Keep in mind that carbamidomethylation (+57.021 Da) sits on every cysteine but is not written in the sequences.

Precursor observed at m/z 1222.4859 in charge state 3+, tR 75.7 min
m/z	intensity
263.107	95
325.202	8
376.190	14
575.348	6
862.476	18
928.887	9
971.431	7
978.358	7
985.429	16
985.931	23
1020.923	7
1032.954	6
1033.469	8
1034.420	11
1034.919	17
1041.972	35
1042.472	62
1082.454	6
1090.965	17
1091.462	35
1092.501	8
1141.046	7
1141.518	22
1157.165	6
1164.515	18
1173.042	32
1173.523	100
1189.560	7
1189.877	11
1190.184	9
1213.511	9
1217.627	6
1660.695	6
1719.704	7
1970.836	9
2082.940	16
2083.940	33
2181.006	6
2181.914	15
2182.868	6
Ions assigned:
y3 +SSK(+4.03): 325.202
y5 +HL: 575.348
b8: 862.476
b11 +PEE: 1217.627
y10-H2O: 1189.560
Possible sequences: {"IALESEGR(+6.02)PEEQM(+15.99)ES(+79.97)DNCS(+79.97)GGDDDWTHLSSK(+4.03)": "15%", "IALES(+79.97)EGR(+6.02)PEEQM(+15.99)ESDNCS(+79.97)GGDDDWTHLSSK(+4.03)": "15%", "IALES(+79.97)EGR(+6.02)PEEQM(+15.99)ES(+79.97)DNCSGGDDDWTHLSSK(+4.03)": "15%", "IALESEGR(+6.02)PEEQM(+15.99)ES(+79.97)DNCSGGDDDWT(+79.97)HLSSK(+4.03)": "5%"}
Measured neutral mass: 3664.436 Da

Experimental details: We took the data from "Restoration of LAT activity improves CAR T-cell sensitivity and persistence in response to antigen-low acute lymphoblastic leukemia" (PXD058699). Sampled organism(s): Homo sapiens. Protease for the digest: trypsin. Acquired on Q Exactive HF-X with HCD.